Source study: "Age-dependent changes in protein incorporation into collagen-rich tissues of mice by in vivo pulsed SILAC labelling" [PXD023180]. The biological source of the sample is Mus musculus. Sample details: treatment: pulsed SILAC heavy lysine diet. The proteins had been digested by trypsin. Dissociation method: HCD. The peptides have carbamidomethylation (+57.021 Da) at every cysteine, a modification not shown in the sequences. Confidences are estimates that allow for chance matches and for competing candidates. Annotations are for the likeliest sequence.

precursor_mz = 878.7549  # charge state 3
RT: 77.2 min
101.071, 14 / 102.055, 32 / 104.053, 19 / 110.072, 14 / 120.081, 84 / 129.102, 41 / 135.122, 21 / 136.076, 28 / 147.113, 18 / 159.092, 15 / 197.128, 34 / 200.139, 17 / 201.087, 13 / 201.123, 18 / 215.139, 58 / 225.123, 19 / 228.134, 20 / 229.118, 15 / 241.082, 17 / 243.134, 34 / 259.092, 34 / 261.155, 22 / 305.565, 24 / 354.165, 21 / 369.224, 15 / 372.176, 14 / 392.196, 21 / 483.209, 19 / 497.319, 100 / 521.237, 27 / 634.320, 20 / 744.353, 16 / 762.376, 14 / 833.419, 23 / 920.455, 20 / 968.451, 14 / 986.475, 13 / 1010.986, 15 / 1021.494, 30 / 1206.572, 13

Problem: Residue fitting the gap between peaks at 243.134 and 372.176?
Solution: The separation is 129.042, consistent with glutamate (E) at residue mass 129.043.

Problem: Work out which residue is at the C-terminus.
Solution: Lysine, i.e. K.

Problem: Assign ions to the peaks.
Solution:
147.113 → y1 +K
261.155 → y2 +N
392.196 → y3 +M
521.237 → y4 +E
634.320 → y5 +I
762.376 → y6 +Q
833.419 → y7 +A
920.455 → y8 +S
1021.494 → y9 +T
1206.572 → y12 +GGA
1010.986 → y19^2
243.134 → b2 +EL
372.176 → b3 +E
986.475 → b8
129.102 → y1-H2O
225.123 → b2-H2O
354.165 → b3-H2O
483.209 → b4-H2O
102.055 → a1
215.139 → a2
201.087 → int(EA)
201.123 → int(IS)
241.082 → int(EE-H2O)
259.092 → int(EE)
101.071 → immonium Q
104.053 → immonium M

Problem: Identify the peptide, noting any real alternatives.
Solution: ELEEISERLEEAGGATSAQIEMNK
Chance of being right: 99%
Also possible: -

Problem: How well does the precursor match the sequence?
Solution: With a calculated m/z of 878.7570, the error comes to -2.3 ppm.

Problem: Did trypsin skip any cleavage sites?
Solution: Total missed: 1 (after R8).